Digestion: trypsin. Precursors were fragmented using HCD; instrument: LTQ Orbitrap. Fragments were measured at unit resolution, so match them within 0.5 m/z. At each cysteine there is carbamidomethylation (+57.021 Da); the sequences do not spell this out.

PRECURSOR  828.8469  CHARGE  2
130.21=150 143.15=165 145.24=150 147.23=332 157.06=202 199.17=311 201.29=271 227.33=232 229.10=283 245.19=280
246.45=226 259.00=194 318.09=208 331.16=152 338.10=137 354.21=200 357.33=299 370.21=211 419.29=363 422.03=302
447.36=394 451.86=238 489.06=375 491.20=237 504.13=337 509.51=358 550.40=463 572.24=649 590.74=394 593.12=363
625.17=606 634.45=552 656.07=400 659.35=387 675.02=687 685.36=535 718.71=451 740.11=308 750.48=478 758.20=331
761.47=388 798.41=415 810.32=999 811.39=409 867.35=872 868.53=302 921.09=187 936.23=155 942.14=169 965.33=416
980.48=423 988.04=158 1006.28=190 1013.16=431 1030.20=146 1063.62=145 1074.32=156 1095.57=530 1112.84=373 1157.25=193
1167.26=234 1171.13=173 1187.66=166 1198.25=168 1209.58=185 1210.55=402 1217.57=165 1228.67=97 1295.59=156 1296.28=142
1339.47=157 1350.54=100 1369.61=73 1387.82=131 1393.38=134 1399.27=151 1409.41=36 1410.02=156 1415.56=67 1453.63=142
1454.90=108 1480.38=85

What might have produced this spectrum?
1) SDDEDDLGGYSQEVK	99%

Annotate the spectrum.
y1 147.23, y2-NH3 229.10, b3 318.09, b4 447.36, y7 810.32, y7 isotope 811.39, y8 867.35, y8 isotope 868.53, y9 980.48, y10 1095.57, y11 1210.55, y12 1339.47, b13-H2O 1393.38

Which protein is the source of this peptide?
Tyrosine-protein kinase JAK1 (jak1, O12990), residues 603 to 617.

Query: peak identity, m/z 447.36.
m/z 447.36 is b4: the first 4 residues (SDDE), charge 1+.